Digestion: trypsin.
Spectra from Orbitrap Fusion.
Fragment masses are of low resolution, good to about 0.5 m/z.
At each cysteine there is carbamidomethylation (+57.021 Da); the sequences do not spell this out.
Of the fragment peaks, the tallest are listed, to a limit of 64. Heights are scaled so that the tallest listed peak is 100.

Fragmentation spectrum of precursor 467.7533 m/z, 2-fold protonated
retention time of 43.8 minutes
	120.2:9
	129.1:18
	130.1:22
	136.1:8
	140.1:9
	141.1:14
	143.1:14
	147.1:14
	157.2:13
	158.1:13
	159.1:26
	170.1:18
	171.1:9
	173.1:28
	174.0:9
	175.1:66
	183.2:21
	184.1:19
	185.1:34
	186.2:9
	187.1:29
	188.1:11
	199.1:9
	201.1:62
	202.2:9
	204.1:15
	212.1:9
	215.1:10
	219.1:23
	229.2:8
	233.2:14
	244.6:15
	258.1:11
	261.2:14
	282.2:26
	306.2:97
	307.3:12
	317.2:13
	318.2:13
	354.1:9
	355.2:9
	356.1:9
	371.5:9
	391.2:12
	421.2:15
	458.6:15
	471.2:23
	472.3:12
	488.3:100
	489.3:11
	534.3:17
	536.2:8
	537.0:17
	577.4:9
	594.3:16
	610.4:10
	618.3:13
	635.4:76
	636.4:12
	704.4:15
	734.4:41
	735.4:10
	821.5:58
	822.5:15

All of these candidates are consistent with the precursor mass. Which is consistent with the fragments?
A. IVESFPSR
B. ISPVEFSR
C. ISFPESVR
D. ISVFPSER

The peptide is ISVFPSER (D).

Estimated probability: 99%
Fragment assignments: 120.2 = imm F, 158.1 = y1-NH3, 173.1 = a2, 175.1 = y1, 183.2 = b2-H2O, 201.1 = b2, 244.6 = y4^2, 282.2 = b3-H2O, 318.2 = y5^2, 391.2 = y3, 471.2 = y4-NH3, 488.3 = y4, 489.3 = y4 M+1, 618.3 = y5-NH3, 635.4 = y5, 636.4 = y5 M+1, 734.4 = y6, 735.4 = y6 M+1, 821.5 = y7, 822.5 = y7 M+1